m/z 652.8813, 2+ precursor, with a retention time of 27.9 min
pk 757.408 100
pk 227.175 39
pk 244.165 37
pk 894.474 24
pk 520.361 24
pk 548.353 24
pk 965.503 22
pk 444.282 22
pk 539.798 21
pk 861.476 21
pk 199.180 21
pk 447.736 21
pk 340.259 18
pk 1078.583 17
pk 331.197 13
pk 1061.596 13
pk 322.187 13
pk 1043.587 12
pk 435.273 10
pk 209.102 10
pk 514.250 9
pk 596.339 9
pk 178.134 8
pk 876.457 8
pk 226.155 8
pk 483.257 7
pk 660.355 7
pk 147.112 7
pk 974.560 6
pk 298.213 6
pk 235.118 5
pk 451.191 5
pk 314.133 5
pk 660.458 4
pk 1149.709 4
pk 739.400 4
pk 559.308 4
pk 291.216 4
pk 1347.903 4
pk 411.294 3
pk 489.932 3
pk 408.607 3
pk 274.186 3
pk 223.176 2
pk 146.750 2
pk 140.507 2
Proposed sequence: LLLAHPTDISPK [0.99]
Chemical formula: C60H101N15O17
Monoisotopic mass: 1303.7500 Da
Matched intensity: 94%
Backbone bonds with an ion: 11 of 11
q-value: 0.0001
Precursor neutral mass: 1303.748 Da
Residues the ladder does not order: none
Interpreted peaks: y7 at 757.408 | b2 at 227.175 | y2 at 244.165 | y8 at 894.474 | a5 at 520.361 | b5 at 548.353 | y9 at 965.503 | y4 at 444.282 | y10(2+) at 539.798 | b8 at 861.476 | a2 at 199.180 | y8(2+) at 447.736 | b3 at 340.259 | y10 at 1078.583 | y3 at 331.197 | b10 at 1061.596 | internal LAH at 322.187 | b10-H2O at 1043.587 | internal LLAH at 435.273 | internal AH at 209.102 | internal PTDIS at 514.250 | y11(2+) at 596.339 | y8-H2O at 876.457 | y2-H2O at 226.155 | y9(2+) at 483.257 | y6 at 660.355 | y1 at 147.112 | b9 at 974.560 | internal LLA at 298.213 | internal HP at 235.118 | internal HPTD at 451.191 | internal PTD at 314.133 | y7-H2O at 739.400 | y5 at 559.308 | b4 at 411.294

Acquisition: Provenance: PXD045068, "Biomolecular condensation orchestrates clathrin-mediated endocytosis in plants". The sample originates from Arabidopsis thaliana. Proteolysis was carried out with trypsin. What were the spectra measured on? Q Exactive.